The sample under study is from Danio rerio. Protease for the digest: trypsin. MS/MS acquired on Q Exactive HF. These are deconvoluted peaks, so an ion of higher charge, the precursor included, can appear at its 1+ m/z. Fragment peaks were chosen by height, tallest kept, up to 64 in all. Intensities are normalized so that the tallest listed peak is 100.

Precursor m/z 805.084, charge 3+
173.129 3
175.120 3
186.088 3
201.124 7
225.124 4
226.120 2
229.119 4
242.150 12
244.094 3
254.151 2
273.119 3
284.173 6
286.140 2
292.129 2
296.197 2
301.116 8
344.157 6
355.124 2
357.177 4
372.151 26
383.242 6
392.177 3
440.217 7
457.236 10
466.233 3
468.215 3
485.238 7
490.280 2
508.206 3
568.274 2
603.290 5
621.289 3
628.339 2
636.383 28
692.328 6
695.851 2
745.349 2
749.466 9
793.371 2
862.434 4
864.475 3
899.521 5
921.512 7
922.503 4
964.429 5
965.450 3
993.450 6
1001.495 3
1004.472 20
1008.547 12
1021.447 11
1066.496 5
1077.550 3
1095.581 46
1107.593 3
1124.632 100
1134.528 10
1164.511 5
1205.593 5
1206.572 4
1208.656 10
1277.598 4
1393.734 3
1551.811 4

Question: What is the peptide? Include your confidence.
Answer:
1) LQDTYQLSANAISSGDLPGVVHK | very strong, 99%

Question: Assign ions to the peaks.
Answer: y11 at 1095.58, y6 at 636.38, b2 at 242.15, y10 at 1008.55, b10 at 1134.53, y12 at 1208.66, y7 at 749.47, b4-H2O at 440.22, y9 at 921.51, y3 at 383.24, y2 at 284.17, internal-SANA at 344.16, b11 at 1205.59, b2-NH3 at 225.12, b3 at 357.18, y16 at 1551.81, b7 at 862.43, b5 at 621.29, y11-H2O at 1077.55, internal-SAN at 273.12, y14 at 1393.73, internal-QDTY at 508.21, internal-GDL at 286.14, internal-PGV at 254.15, internal-PGVVH at 490.28